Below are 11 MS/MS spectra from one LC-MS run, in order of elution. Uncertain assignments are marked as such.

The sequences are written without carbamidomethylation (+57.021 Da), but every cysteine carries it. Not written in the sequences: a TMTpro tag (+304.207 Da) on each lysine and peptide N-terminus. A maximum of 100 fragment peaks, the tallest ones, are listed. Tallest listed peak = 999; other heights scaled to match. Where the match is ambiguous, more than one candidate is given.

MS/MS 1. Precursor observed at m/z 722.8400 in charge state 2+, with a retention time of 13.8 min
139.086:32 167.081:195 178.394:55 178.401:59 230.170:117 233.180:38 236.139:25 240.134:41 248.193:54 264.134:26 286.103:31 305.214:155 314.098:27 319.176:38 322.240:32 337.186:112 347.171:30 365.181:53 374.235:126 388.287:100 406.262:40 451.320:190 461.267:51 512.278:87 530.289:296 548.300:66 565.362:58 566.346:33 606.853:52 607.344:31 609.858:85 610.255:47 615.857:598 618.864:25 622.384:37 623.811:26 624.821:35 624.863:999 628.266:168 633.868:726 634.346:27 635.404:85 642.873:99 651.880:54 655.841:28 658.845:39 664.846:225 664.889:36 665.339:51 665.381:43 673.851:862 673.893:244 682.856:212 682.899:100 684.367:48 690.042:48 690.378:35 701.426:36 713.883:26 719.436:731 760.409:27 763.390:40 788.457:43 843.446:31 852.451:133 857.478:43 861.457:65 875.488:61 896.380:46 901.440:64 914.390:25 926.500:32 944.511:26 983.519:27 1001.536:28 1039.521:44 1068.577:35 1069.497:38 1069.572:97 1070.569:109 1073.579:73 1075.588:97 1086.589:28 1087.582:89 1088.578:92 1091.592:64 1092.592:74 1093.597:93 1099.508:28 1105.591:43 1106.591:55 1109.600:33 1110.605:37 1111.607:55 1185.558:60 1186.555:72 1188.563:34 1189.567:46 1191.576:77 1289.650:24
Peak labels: y1+ +K at 451.320; y2+ +N at 565.362; y3+ +G at 622.384; y4+ +P at 719.436; y4-H2O+ at 701.426; y5-H3PO4+ at 788.457; y6-H3PO4+ at 875.488; b2-H3PO4+ at 461.267; b3-H3PO4+ at 628.266; b6-H3PO4+ at 896.380; p-H3PO4++ at 673.851; whole tag at 305.214
Candidate: S[Phospho]SS[Phospho]PGNK
ID confidence: high
Protein match: Probable ATP-dependent RNA helicase DDX46 (DDX46, Q7L014)

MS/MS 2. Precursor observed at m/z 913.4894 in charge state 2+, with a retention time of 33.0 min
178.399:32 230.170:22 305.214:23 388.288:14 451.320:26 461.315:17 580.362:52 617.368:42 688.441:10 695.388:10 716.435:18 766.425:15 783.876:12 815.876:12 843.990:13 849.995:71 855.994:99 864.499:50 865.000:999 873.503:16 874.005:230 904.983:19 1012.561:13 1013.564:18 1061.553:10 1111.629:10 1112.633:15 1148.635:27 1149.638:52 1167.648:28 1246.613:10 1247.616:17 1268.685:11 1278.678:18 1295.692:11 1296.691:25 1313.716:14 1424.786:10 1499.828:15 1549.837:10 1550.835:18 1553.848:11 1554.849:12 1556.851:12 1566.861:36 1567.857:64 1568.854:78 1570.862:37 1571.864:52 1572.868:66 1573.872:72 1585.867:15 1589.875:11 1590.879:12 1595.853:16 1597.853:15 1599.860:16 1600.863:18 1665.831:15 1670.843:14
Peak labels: y1+ +K at 451.320; y2+ +E at 580.362; y3+ +D at 695.388; y4+ +A at 766.425; y6+ +VF at 1012.561; y7+ +V at 1111.629; b1+ +R at 461.315; b8+ at 1246.613; b3-H3PO4+ at 617.368; b4-H3PO4+ at 716.435; b8-H3PO4+ at 1148.635; p-H3PO4++ at 864.499; p-NH3++ at 904.983; whole tag at 305.214
Candidate: RSS[Phospho]VVFADEK
ID confidence: low
Competing matches: RS[Phospho]SVVFADEK, very low
The site of the modification is ambiguous.
Protein match: Dedicator of cytokinesis protein 2 (DOCK2, Q92608)

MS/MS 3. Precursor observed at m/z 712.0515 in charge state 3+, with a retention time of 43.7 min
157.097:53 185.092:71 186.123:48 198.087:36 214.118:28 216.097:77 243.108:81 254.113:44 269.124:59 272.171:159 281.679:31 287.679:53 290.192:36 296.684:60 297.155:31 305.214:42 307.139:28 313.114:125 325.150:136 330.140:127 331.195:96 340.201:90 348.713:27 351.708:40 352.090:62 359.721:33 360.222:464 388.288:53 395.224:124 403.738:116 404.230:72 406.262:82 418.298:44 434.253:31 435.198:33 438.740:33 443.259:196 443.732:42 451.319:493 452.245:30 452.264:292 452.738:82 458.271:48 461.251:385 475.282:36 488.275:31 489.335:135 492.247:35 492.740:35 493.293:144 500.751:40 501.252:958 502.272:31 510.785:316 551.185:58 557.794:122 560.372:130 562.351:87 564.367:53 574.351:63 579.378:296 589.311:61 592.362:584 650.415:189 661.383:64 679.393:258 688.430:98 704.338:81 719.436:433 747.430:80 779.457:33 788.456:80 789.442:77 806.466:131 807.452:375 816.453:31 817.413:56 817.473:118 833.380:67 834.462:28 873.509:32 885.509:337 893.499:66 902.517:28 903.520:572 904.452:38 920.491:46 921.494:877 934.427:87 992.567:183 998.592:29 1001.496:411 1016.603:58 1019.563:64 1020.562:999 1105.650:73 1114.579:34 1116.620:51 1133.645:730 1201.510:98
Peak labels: y1+ +K at 451.319; y2+ +Q at 579.378; y2++ at 290.192; y3+ +A at 650.415; y4+ +S[Phospho] at 817.413; y5+ +S at 904.452; y6+ +P at 1001.496; y6++ at 501.252; y7+ +I at 1114.579; y7++ at 557.794; b1+ +T at 406.262; b2+ +S at 493.293; b3+ +V at 592.362; b4+ +S at 679.393; b5+ +Q at 807.452; b6+ +N at 921.494; b7+ +V at 1020.562; b8+ +I at 1133.645; y2-NH3+ at 562.351; y2-NH3++ at 281.679; y4-H3PO4+ at 719.436; y4-H3PO4++ at 360.222; y5-H3PO4+ at 806.466; y5-H3PO4++ at 403.738; y6-H3PO4+ at 903.520; y6-H3PO4++ at 452.264; y6-H2O++ at 492.247; y6-NH3++ at 492.740; y7-H3PO4+ at 1016.603; b2-H2O+ at 475.282; b3-H2O+ at 574.351; b4-H2O+ at 661.383; b5-H2O+ at 789.442; b8-NH3+ at 1116.620; a3+ at 564.367; a5+ at 779.457; a6+ at 893.499; a7+ at 992.567; a8+ at 1105.650; internal PS-CO at 157.097; internal PS at 185.092; internal NV-CO at 186.123; internal SQ-H2O at 198.087; internal NV at 214.118; internal SQ at 216.097; internal QN at 243.108; internal SQN at 330.140; internal PSS[Phospho] at 352.090; internal PSS[Phospho]AQ at 551.185; whole tag at 305.214
Candidate: TSVSQNVIPSS[Phospho]AQK
ID confidence: high
Protein match: Centromere protein C (CENPC, Q03188)

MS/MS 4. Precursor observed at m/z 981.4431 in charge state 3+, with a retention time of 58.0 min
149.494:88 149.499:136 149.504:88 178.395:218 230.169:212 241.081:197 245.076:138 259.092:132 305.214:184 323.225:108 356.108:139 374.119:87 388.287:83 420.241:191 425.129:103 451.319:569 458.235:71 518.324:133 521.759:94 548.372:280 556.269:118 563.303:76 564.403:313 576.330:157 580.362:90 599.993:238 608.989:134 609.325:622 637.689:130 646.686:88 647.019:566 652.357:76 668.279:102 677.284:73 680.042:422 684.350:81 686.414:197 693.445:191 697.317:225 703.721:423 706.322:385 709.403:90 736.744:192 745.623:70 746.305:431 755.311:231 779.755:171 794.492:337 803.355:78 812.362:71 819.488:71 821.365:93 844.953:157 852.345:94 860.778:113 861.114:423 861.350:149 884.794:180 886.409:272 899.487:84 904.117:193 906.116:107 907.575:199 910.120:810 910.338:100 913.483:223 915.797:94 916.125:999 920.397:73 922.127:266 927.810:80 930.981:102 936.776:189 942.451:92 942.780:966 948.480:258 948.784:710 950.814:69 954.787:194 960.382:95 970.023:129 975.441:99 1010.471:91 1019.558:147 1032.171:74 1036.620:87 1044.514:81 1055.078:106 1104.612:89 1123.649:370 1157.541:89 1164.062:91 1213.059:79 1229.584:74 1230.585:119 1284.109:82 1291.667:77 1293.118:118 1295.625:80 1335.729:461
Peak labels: y1+ +K at 451.319; y2+ +L at 564.403; y3+ +E at 693.445; y4+ +T at 794.492; y5+ +I at 907.575; y6+ +E at 1036.620; y7+ +S at 1123.649; y9+ +PD at 1335.729; b1+ +D at 420.241; b3+ +TY at 684.350; b5+ +SD at 886.409; b6++ +R at 521.759; b9++ +S[Phospho]GS at 677.284; b13++ at 910.338; y19-H3PO4++ at 1213.059; b7-H3PO4++ at 556.269; b9-H2O++ at 668.279; b11-H3PO4++ at 755.311; b13-H3PO4++ at 861.350; p-H3PO4+++ at 948.784; p-H2O+++ at 975.441; whole tag at 305.214
Candidate: DTYSDRS[Phospho]GSSS[Phospho]PDSEITELK
ID confidence: low
Competing matches: DTYSDRS[Phospho]GS[Phospho]SSPDSEITELK, very low; DTYSDRS[Phospho]GSS[Phospho]SPDSEITELK, very low; DTYSDRSGS[Phospho]SS[Phospho]PDSEITELK, very low
The site of the modification is ambiguous.
Protein match: CTP synthase 1 (CTPS1, P17812)

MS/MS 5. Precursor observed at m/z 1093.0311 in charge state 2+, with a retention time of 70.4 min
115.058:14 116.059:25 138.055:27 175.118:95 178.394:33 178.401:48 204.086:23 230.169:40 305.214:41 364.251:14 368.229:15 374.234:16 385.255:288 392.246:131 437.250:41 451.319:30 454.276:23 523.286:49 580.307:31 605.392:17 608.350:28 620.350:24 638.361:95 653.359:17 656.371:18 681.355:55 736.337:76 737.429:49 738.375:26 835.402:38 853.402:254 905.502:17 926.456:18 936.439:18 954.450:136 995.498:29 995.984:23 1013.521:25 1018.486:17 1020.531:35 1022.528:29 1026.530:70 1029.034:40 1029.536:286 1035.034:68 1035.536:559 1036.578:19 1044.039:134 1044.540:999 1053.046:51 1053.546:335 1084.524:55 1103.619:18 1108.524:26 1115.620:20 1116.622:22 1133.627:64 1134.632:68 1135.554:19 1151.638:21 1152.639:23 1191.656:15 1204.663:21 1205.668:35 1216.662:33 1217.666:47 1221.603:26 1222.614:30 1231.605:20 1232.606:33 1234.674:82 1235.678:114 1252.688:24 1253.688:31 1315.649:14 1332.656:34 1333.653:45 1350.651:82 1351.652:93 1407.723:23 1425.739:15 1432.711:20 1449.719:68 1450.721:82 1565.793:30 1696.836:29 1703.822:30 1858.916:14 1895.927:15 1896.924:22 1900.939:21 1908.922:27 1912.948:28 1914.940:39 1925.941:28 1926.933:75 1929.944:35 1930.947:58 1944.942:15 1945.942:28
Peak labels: y1+ +R at 175.118; y3+ +PL at 385.255; y6+ +PSS[Phospho] at 736.337; y7+ +V at 835.402; y11+ at 1231.605; y12+ +T at 1332.656; b1+ +S at 392.246; b2+ +M at 523.286; b3+ +G at 580.307; b4+ +T at 681.355; b5+ +G at 738.375; b6+ +D at 853.402; b7+ +T at 954.450; b9+ +PG at 1108.524; b10+ +L at 1221.603; b11+ +E at 1350.651; b12+ +V at 1449.719; y3-NH3+ at 368.229; y4-H3PO4+ at 454.276; y6-H3PO4+ at 638.361; y7-H3PO4+ at 737.429; y10-H3PO4+ at 1036.578; y11-H3PO4+ at 1133.627; y12-H3PO4+ at 1234.674; b7-H2O+ at 936.439; b17-H3PO4+ at 1912.948; a1+ at 364.251; a4+ at 653.359; a7+ at 926.456; p-H3PO4++ at 1044.039; p-NH3++ at 1084.524; whole tag at 305.214; y11-H3PO4+ M+1 at 1134.632; b10+ M+1 at 1222.614; y12-H3PO4+ M+1 at 1235.678; y12+ M+1 at 1333.653; b11+ M+1 at 1351.652; b12+ M+1 at 1450.721
Candidate: SMGTGDTPGLEVPSS[Phospho]PLR
ID confidence: fairly high
Protein match: Zinc finger C3HC-type protein 1 (ZC3HC1, Q86WB0)

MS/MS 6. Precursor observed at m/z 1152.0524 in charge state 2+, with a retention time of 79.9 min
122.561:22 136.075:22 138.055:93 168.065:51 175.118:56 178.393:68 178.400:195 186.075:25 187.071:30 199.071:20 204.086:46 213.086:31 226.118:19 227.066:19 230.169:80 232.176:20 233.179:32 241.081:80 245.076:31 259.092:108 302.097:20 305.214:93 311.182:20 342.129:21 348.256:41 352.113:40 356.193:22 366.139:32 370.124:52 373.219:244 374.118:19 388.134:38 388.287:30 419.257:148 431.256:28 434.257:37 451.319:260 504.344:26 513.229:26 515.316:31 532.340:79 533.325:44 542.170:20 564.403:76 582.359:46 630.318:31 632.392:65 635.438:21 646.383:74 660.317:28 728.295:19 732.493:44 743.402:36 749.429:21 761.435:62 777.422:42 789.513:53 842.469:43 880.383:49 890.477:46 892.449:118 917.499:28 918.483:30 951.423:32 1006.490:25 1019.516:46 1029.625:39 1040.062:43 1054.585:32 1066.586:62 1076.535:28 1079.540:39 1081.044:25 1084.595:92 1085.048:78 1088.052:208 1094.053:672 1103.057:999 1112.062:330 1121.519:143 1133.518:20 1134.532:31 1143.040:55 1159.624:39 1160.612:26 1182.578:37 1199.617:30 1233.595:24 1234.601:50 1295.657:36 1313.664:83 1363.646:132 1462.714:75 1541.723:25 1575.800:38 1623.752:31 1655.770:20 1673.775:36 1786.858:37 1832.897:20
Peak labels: y1+ +R at 175.118; y3+ +PT at 373.219; y6+ +TSS[Phospho] at 728.295; y10+ at 1182.578; b1+ +N at 419.257; b2+ +I at 532.340; b3+ +N at 646.383; b4+ +M at 777.422; b5+ +D at 892.449; b6+ +N at 1006.490; b7+ +D at 1121.519; b8+ +L at 1234.601; b9+ +E at 1363.646; b10+ +V at 1462.714; b11+ +L at 1575.800; y3-NH3+ at 356.193; y6-H3PO4+ at 630.318; y7-H3PO4+ at 743.402; y8-H3PO4+ at 842.469; y10-H3PO4+ at 1084.595; y11-H3PO4+ at 1199.617; y12-H3PO4+ at 1313.664; y15-H3PO4+ at 1673.775; y16-H3PO4+ at 1786.858; b2-NH3+ at 515.316; b14-H3PO4+ at 1832.897; a2+ at 504.344; a4+ at 749.429; p-H3PO4++ at 1103.057; p-H2O++ at 1143.040; whole tag at 305.214
Candidate: NINMDNDLEVLTSS[Phospho]PTR
ID confidence: medium
Competing matches: NINMDNDLEVLTS[Phospho]SPTR, very low; NINMDNDLEVLT[Phospho]SSPTR, very low
The site of the modification is ambiguous.
Protein match: Ubiquitin carboxyl-terminal hydrolase 16 (USP16, Q9Y5T5)

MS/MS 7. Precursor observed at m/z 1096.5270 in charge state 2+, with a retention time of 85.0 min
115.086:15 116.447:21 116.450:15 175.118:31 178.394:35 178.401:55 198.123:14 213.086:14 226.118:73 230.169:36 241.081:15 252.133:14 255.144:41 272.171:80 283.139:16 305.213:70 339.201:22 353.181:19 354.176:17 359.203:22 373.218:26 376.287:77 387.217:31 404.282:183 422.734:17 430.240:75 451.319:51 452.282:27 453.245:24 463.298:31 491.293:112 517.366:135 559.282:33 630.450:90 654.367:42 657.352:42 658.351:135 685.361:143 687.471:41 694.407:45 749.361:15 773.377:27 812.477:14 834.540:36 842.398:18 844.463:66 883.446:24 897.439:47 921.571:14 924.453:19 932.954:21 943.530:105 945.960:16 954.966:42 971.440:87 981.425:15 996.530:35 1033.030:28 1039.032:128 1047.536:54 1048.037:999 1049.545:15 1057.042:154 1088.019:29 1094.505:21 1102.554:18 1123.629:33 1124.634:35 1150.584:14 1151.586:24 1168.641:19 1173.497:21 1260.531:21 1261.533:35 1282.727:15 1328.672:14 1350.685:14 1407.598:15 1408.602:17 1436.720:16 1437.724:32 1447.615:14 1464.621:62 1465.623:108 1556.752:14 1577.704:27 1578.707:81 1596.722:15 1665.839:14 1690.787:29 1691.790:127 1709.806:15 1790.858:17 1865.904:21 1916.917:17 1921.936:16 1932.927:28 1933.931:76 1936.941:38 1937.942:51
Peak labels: y1+ +R at 175.118; y2+ +P at 272.171; y3+ +S at 359.203; y4+ +A at 430.240; y5+ +E at 559.282; y6+ +V at 658.351; y7+ +D at 773.377; b1+ +V at 404.282; b2+ +L at 517.366; b3+ +L at 630.450; b4+ +G at 687.471; b5+ +F at 834.540; b6+ +S at 921.571; b8+ +SD at 1123.629; y2-NH3+ at 255.144; y8-H3PO4+ at 842.398; y9-H3PO4+ at 971.440; y11-H3PO4+ at 1173.497; y12-H3PO4+ at 1260.531; y13-H3PO4+ at 1407.598; y14-H3PO4+ at 1464.621; y15-H3PO4+ at 1577.704; y16-H3PO4+ at 1690.787; b11-H3PO4+ at 1436.720; a1+ at 376.287; p-H3PO4++ at 1047.536; p-NH3++ at 1088.019; whole tag at 305.213; b8+ M+1 at 1124.634; y13-H3PO4+ M+1 at 1408.602; y14-H3PO4+ M+1 at 1465.623
Candidate: VLLGFSSDES[Phospho]DVEASPR
ID confidence: high
Protein match: Inner nuclear membrane protein Man1 (LEMD3, Q9Y2U8)

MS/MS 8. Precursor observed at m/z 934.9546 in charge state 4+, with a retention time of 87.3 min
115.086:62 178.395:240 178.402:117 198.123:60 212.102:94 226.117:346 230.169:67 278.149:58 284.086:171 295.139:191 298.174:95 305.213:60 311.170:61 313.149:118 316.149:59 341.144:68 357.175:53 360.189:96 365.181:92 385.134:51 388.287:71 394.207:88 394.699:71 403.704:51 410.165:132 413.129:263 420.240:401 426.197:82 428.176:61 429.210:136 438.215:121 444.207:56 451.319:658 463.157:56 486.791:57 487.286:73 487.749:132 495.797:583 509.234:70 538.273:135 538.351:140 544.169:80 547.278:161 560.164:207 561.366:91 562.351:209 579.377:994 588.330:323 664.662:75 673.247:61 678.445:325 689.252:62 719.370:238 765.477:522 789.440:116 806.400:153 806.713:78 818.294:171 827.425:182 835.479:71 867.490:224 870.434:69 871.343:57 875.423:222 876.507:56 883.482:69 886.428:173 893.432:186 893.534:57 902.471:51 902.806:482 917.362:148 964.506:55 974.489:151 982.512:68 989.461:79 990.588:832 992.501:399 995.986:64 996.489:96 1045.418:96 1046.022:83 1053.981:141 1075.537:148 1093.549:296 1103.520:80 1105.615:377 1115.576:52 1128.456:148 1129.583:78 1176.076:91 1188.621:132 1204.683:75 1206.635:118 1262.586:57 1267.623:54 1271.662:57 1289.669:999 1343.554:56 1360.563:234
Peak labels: y1+ +K at 451.319; y2+ +Q at 579.377; y3+ +V at 678.445; y4+ +S at 765.477; y5+ +Q at 893.534; y6+ +P at 990.588; y6++ at 495.797; y7+ +D at 1105.615; y8+ +V at 1204.683; b1+ +D at 420.240; b3+ +PA at 588.330; b4+ +M at 719.370; b5+ +S at 806.400; b6+ +S at 893.432; b7+ +V at 992.501; b8+ +T at 1093.549; b9+ +L at 1206.635; y2-H2O+ at 561.366; y2-NH3+ at 562.351; y5-NH3+ at 876.507; y6-H2O++ at 486.791; y6-NH3++ at 487.286; b6-H2O+ at 875.423; b7-H2O+ at 974.489; b8-H2O+ at 1075.537; b9-H2O+ at 1188.621; b10-H3PO4+ at 1289.669; a7+ at 964.506; internal PQ-CO at 198.123; internal PQ at 226.117; internal PQS-H2O at 295.139; internal PQS at 313.149; internal TVD at 316.149; internal DPQ at 341.144; internal EVQ at 357.175; internal DPQS at 428.176; internal QTVD at 444.207; internal PPTS[Phospho] at 463.157; internal PPTS[Phospho]PE at 689.252; whole tag at 305.213
Candidate: DPAMSSVTLT[Phospho]PPTS[Phospho]PEEVQTVDPQSVQK
ID confidence: medium
Competing matches: DPAMSSVTLTPPT[Phospho]S[Phospho]PEEVQTVDPQSVQK, very low; DPAMSSVTLT[Phospho]PPT[Phospho]SPEEVQTVDPQSVQK, very low
The site of the modification is ambiguous.
Protein match: Mediator of RNA polymerase II transcription subunit 13 (MED13, Q9UHV7)

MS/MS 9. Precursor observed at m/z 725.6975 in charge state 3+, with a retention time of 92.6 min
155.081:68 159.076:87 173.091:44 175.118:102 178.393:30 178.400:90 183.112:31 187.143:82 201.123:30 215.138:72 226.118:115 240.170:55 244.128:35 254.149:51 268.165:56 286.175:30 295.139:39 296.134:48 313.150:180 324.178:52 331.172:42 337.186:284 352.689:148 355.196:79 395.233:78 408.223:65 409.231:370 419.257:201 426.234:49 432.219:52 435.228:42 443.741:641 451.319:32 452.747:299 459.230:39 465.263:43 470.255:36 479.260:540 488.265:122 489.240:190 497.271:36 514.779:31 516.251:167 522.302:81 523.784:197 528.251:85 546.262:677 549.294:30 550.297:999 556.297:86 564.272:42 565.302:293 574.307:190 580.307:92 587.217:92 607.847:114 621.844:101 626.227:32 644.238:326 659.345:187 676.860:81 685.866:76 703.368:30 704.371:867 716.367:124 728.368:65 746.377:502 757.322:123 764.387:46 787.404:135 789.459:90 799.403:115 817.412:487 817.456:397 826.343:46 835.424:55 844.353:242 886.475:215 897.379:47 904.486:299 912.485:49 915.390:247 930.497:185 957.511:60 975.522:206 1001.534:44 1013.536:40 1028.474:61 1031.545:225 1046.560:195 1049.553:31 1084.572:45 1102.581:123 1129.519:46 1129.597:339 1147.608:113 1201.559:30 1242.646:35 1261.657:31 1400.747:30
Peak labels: y1+ +R at 175.118; y5+ at 587.217; y6+ +G at 644.238; y7+ +L at 757.322; y8+ +S at 844.353; y9+ +A at 915.390; y10+ +L at 1028.474; y11+ +T at 1129.519; b1+ +N at 419.257; b2+ +M at 550.297; b4+ +PG at 704.371; b5+ +L at 817.456; b6+ +S at 904.486; b7+ +A at 975.522; b8+ +A at 1046.560; b9+ +T at 1147.608; y3-H3PO4+ at 331.172; y4-H3PO4+ at 432.219; y5-H3PO4+ at 489.240; y6-H3PO4+ at 546.262; y6-H2O+ at 626.227; y7-H3PO4+ at 659.345; y8-H3PO4+ at 746.377; y8-H2O+ at 826.343; y9-H3PO4+ at 817.412; y9-H2O+ at 897.379; y10-H3PO4+ at 930.497; y11-H3PO4+ at 1031.545; y12-H3PO4+ at 1102.581; b6-H2O+ at 886.475; b7-H2O+ at 957.511; b9-H2O+ at 1129.597; b12-H2O+ at 1400.747; a2+ at 522.302; a5+ at 789.459; internal PG at 155.081; internal SA at 159.076; internal AT at 173.091; internal LS-H2O at 183.112; internal TL-CO at 187.143; internal LS at 201.123; internal TL at 215.138; internal AAT-H2O at 226.118; internal AAT at 244.128; internal PGL at 268.165; internal ATL at 286.175; internal PGLS at 355.196; internal PGLSA at 426.234; internal PGLSAA at 497.271
Candidate: NMPGLSAATLASLGGTSS[Phospho]R
ID confidence: low
Competing matches: NMPGLSAATLASLGGTS[Phospho]SR, very low
The site of the modification is ambiguous.
Protein match: Leucine-rich repeat flightless-interacting protein 1 (LRRFIP1, Q32MZ4)

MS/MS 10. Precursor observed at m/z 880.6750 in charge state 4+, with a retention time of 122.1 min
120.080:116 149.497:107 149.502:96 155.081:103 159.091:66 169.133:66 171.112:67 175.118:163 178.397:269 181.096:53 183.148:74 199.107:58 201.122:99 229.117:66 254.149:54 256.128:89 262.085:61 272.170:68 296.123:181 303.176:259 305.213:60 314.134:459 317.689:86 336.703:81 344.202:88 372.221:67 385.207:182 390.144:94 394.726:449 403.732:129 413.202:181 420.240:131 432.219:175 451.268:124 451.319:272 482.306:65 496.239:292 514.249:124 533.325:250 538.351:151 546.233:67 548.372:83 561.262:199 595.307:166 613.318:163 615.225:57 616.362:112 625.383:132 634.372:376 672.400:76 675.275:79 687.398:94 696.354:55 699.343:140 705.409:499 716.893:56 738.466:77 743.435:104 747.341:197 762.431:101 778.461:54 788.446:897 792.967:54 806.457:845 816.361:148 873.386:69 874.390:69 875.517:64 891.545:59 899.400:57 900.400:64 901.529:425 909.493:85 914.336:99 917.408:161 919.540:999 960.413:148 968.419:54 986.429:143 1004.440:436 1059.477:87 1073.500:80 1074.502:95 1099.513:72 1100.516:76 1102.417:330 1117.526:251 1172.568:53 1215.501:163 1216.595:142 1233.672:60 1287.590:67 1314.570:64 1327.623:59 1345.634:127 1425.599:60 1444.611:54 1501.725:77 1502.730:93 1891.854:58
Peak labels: y1+ +R at 175.118; y2+ +Q at 303.176; y3+ +E at 432.219; y4+ +E at 561.262; y5+ +W at 747.341; y6+ +S[Phospho] at 914.336; y8+ +ST at 1102.417; y9+ +L at 1215.501; y10+ +V at 1314.570; b1+ +D at 420.240; b2+ +L at 533.325; b3+ +T at 634.372; b4+ +A at 705.409; b5+ +T at 806.457; b6+ +L at 919.540; y6-H3PO4+ at 816.361; y7-H3PO4+ at 917.408; y8-H3PO4+ at 1004.440; y9-H3PO4+ at 1117.526; y10-H3PO4+ at 1216.595; y11-H3PO4+ at 1345.634; y11-H2O+ at 1425.599; y13-H3PO4+ at 1501.725; b3-H2O+ at 616.362; b4-H2O+ at 687.398; b5-H2O+ at 788.446; b6-H2O+ at 901.529; a5+ at 778.461; a6+ at 891.545; internal PT-CO at 171.112; internal PT-H2O at 181.096; internal PT at 199.107; internal VT at 201.122; internal VE at 229.117; internal TC at 262.085; internal PTD-H2O at 296.123; internal PTD at 314.134; internal GVEV at 385.207; internal TCQ at 390.144; internal PTDV at 413.202; internal PTDVT at 514.249; internal PTDVTV at 613.318; imm W at 159.091; whole tag at 305.213; y13-H3PO4+ M+1 at 1502.730
Candidate: DLTATLPTDVTVTCQGVEVLSTS[Phospho]WEEQR
ID confidence: high
Protein match: Centromere protein O (CENPO, Q9BU64)

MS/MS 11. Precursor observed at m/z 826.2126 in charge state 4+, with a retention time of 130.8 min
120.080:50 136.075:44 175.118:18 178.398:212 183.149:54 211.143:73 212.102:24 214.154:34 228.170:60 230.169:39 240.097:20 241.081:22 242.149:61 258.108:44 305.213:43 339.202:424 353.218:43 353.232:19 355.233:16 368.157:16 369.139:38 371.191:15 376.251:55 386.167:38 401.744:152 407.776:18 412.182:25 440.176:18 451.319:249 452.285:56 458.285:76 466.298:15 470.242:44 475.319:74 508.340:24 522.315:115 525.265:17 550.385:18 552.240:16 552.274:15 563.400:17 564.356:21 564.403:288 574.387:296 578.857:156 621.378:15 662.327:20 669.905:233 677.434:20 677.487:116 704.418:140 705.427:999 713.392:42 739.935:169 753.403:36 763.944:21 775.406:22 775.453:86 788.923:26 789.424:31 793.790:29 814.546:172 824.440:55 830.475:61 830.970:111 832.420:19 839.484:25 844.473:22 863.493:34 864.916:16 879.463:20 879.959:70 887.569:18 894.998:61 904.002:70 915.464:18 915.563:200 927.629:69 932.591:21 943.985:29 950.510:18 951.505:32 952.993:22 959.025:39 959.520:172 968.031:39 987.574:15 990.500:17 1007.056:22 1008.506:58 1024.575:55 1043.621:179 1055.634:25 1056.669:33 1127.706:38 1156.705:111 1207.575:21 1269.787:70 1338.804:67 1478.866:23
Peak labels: y1+ +K at 451.319; y2+ +L at 564.403; y3+ +I at 677.487; y4+ +H at 814.546; y4++ at 407.776; y5+ +I at 927.629; y6+ +E at 1056.669; y7+ +A at 1127.706; y7++ at 564.356; y8++ +N at 621.378; y9+ +P at 1338.804; y9++ at 669.905; y10++ +S[Phospho] at 753.403; y11++ +A at 788.923; y12++ +A at 824.440; y14++ +EQ at 952.993; b1+ +A at 376.251; b2+ +V at 475.319; b3+ +V at 574.387; b4+ +M at 705.427; b6+ +PL at 915.563; b7+ +Q at 1043.621; b8+ +L at 1156.705; b9+ +I at 1269.787; y10-H3PO4++ at 704.418; y11-H3PO4+ at 1478.866; y11-H3PO4++ at 739.935; y12-H3PO4++ at 775.453; y13-H3PO4++ at 839.484; y13-H2O++ at 879.463; y13-NH3++ at 879.959; y14-H3PO4++ at 904.002; y14-H2O++ at 943.985; y15-H3PO4++ at 968.031; y15-NH3++ at 1008.506; y16-H3PO4++ at 1024.575; a4+ at 677.434; a6+ at 887.569; internal PL-CO at 183.149; internal PL at 211.143; internal PN at 212.102; internal LQ-CO at 214.154; internal QE-H2O at 240.097; internal LQ at 242.149; internal QE at 258.108; internal PLQ at 339.202; internal LQL at 355.233; internal QEQ-H2O at 368.157; internal IQE at 371.191; internal QEQ at 386.167; internal PNAE at 412.182; internal PLQL at 452.285; internal MPLQ at 470.242; internal PNAEI at 525.265; internal PNAEIH at 662.327; whole tag at 305.213; y11++ M+1 at 789.424
Candidate: AVVMPLQLIQEQAAS[Phospho]PNAEIHILK
ID confidence: high
Protein match: Kinesin-like protein KIF22 (KIF22, Q14807)

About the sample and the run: The analysed material came from Homo sapiens. Experimental condition: extract: phosphopeptide enrichment (Fe-NTA). Peptides were generated by digestion with trypsin. Data were collected with HCD fragmentation on Orbitrap Fusion Lumos.